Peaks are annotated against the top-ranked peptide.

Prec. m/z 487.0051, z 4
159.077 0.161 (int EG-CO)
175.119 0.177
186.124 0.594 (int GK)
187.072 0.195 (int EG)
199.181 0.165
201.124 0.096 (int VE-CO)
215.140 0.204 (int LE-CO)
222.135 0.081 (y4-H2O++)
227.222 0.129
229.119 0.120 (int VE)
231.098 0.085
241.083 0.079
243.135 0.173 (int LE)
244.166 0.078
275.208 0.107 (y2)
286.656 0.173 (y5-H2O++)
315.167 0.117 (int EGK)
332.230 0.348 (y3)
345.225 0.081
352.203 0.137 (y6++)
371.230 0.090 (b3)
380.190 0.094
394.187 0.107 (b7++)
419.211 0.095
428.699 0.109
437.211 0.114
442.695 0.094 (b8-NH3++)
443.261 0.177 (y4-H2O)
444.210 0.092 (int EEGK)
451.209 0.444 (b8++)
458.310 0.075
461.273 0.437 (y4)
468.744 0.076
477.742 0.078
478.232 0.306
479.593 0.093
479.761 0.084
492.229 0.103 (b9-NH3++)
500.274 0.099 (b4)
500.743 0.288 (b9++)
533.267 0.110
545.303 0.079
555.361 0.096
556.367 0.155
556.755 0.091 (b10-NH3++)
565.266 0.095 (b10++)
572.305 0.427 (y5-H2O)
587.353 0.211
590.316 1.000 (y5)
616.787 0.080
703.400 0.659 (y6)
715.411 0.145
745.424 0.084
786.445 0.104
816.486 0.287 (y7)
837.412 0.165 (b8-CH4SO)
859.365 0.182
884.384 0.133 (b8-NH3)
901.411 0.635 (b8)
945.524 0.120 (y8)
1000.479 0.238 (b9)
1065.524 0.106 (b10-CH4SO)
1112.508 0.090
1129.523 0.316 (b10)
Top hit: KLEEM(+15.99)T(-18.01)GNVELLEEGKK, 0.85
Intensity explained: 73% | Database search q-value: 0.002 | Organism: Danio rerio | Observed mass: 1943.991 Da

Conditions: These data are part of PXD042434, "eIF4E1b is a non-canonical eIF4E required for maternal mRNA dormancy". The specimen is from Danio rerio. For digestion, trypsin was used. MS/MS fragmentation: HCD.